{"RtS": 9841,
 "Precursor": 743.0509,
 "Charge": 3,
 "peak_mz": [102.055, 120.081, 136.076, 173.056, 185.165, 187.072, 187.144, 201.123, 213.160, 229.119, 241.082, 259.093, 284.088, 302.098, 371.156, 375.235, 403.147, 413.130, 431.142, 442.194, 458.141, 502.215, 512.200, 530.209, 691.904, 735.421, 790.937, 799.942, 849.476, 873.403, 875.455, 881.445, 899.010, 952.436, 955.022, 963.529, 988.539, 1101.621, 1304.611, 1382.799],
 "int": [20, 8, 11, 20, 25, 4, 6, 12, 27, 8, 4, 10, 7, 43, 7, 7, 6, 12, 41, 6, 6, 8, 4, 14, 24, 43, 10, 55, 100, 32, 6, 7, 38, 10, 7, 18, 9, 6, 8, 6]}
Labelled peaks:
* 375.24 = y3 +TVR
* 875.46 = y7
* 988.54 = y8 +L
* 1101.62 = y9 +L
* 1382.80 = y12 +PAL
* 691.90 = y12²⁺
* 735.42 = y13²⁺ +S
* 799.94 = y14²⁺ +E
* 849.48 = y15²⁺ +V
* 899.01 = y16²⁺ +V
* 963.53 = y17²⁺ +E
* 173.06 = b2 +DG
* 302.10 = b3 +E
* 431.14 = b4 +E
* 530.21 = b5 +V
* 790.94 = y14-H2O²⁺
* 955.02 = y17-NH3²⁺
* 284.09 = b3-H2O
* 413.13 = b4-H2O
* 512.20 = b5-H2O
* 403.15 = a4
* 502.22 = a5
* 187.07 = GE internal
* 201.12 = TV internal
* 229.12 = EV internal
* 241.08 = EE-H2O internal
* 259.09 = EE internal
* 102.06 = imm E
Peptide call: DGEEVVESPALLLQKEDTVR [firm, 99%]
Mods: none; Theoretical neutral mass: 2226.1380 Da; Bonds covered: 11 of 19; Protein's organism: Homo sapiens; Measured neutral mass: 2226.131 Da; Order not fixed by the main ion series: D1-G2, P9-L11, Q14-D17, T18-R20

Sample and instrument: Organism of origin: Homo sapiens. The protease used was trypsin. Acquired with HCD fragmentation.